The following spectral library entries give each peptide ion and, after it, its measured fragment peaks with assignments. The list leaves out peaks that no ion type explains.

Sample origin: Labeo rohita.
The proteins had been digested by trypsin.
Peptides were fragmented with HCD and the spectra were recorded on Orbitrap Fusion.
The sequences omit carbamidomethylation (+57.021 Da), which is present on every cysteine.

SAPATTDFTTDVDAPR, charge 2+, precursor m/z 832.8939
120.080   70 imm F, 131.080   115 a2, 141.065   36 b2-H2O,
141.101   285 internal AP-CO, 159.075   78 b2, 169.096   511 internal AP,
173.089   43 internal AT, 175.118   92 y1, 185.091   72 internal TT-H2O,
203.101   43 internal TT, 238.115   44 b3-H2O, 252.132   209 internal PAT-H2O,
255.143   75 y2-NH3, 256.127   176 b3, 270.143   354 internal PAT,
272.170   208 y2, 299.169   78 a4, 309.152   61 b4-H2O,
327.165   144 b4, 343.206   555 y3, 410.203   82 b5-H2O,
458.230   116 y4, 465.195   53 internal TTDF, 486.217   335 internal PATTD,
539.285   73 y5-H2O, 557.300   226 y5, 672.326   142 y6,
744.846   518 y14-H2O(2+), 753.851   999 y14(2+), 773.372   402 y7,
874.418   632 y8, 1021.484   635 y9, 1136.511   584 y10,
1219.555   57 y11-H2O, 1237.556   620 y11, 1320.594   63 y12-H2O,
1338.601   651 y12, 1409.642   266 y13, 1506.689   114 y14
Posterior probability: 99%